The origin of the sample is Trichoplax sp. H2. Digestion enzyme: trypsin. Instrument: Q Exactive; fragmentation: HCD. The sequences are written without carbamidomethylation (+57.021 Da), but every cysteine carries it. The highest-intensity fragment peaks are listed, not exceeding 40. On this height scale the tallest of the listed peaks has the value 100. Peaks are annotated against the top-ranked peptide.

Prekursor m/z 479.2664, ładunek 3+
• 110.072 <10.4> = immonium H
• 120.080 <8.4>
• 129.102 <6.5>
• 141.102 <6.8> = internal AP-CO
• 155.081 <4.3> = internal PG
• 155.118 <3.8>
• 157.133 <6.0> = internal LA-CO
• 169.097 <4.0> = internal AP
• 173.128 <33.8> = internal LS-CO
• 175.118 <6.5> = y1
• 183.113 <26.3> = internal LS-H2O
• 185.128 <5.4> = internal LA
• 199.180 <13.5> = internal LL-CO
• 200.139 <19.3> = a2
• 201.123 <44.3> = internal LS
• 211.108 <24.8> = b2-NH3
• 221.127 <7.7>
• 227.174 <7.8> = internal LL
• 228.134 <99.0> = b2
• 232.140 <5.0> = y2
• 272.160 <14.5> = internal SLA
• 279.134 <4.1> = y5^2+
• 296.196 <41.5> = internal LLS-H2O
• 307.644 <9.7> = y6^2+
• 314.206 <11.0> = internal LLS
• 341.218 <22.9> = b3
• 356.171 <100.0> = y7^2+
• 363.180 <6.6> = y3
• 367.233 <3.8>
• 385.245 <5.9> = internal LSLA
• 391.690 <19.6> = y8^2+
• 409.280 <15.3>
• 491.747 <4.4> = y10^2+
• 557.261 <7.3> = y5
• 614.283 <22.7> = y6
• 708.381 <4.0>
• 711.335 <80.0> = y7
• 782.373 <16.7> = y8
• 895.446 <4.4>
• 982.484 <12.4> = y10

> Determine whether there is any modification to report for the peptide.
Modifications to report: none.

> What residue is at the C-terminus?
R (arginine).

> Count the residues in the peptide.
The peptide has 14 residues.

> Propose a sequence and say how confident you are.
LNLLSLAPGGHMGR (prob. 99%)

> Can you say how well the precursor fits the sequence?
From the calculated m/z, 479.2661, an error of +0.6 ppm follows.

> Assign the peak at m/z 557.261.
m/z 557.261 is identified as y5, representing the last 5 residues (GHMGR), charge 1+.